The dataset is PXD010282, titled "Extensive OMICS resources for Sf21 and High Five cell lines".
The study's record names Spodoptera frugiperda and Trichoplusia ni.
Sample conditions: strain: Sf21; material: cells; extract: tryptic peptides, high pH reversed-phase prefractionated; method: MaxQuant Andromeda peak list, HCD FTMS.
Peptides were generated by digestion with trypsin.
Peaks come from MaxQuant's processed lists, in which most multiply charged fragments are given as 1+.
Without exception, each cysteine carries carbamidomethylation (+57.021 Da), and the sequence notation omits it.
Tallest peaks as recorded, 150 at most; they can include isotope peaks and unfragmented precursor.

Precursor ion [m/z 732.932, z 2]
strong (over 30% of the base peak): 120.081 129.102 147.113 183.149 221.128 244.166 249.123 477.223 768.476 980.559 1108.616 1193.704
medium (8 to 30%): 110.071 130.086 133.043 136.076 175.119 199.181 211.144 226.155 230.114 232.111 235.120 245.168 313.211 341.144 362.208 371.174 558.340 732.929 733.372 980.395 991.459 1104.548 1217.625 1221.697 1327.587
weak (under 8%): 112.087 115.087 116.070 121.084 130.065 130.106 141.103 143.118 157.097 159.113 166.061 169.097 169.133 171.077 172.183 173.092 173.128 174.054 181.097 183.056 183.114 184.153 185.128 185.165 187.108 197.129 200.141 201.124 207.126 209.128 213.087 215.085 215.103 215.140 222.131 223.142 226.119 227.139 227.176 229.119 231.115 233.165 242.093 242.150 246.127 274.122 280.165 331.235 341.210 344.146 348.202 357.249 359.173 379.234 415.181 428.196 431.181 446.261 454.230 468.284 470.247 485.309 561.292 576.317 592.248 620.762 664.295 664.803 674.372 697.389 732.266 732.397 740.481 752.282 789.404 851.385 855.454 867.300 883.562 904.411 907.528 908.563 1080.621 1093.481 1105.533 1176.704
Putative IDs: {"(+27.99)-ILFRPIPDQLPK": 0.65}
Neutral mass: 1463.849 Da
Peak annotations: R-17 immonium = 112.087; F immonium = 120.081; F immonium iso1 = 121.084; y1-18 = 129.102; y1-17 = 130.086; y1-18 iso1 = 130.106; y1 = 147.113; y2-18 = 226.155; y2-17 = 227.139; a2 = 227.176; y2 = 244.166; y2 iso1 = 245.168; internal-PDQ = 341.144; y3 = 357.249; internal-IPDQ = 454.230; y4-17 = 468.284; y4 = 485.309; b4 = 558.340; y6 = 697.389; p(2+) = 732.929; a6 = 740.481; b6 = 768.476; y8 = 907.528; b8 = 980.559; a9 = 1080.621; b9 = 1108.616; a10 = 1193.704; b10 = 1221.697